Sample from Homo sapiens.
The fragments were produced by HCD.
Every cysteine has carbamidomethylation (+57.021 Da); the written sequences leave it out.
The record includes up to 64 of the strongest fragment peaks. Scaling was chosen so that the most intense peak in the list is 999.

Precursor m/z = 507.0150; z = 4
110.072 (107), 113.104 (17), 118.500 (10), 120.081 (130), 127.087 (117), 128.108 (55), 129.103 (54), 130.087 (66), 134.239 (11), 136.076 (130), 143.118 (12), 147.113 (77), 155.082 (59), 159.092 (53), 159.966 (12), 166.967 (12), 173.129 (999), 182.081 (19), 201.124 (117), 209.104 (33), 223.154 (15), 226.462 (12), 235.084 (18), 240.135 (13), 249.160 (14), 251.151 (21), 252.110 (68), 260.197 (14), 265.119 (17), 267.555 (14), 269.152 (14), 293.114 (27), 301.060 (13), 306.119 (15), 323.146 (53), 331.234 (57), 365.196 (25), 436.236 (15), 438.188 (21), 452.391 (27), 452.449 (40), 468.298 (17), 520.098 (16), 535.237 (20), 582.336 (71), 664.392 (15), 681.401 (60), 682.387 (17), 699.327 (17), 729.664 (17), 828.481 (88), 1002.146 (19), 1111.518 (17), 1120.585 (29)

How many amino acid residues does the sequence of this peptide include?
The peptide has 17 residues.

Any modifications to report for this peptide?
No, none to report.

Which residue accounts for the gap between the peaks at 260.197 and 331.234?
A difference of 71.037 is observed; it matches alanine (A), residue mass 71.037.

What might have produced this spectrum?
1. SLGPWNHIYEFVNHAIK (0.99)

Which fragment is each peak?
173.129	a2
136.076	Y immonium
120.081	F immonium
127.087	int. GP-CO
201.124	b2
110.072	H immonium
828.481	y7
147.113	y1
582.336	y5
252.110	int. NH
130.087	y1-NH3
681.401	y6
155.082	int. GP
331.234	y3
129.103	y1-H2O
323.146	int. NHA
159.092	W immonium
209.104	int. HA
1120.585	y9
293.114	int. YE
365.196	int. NHI
251.151	int. HI
438.188	int. WNH
468.298	y4
265.119	int. YE-CO
223.154	int. HI-CO
260.197	y2
240.135	b3-H2O

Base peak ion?
The peak at m/z 173.129 comes from a2, that is, the first 2 residues (SL), charge 1+, minus CO.

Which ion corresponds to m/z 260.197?
Ion: y2. m/z: 260.197. Corresponds to the last 2 residues (IK), charge 1+.

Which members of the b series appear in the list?
b2.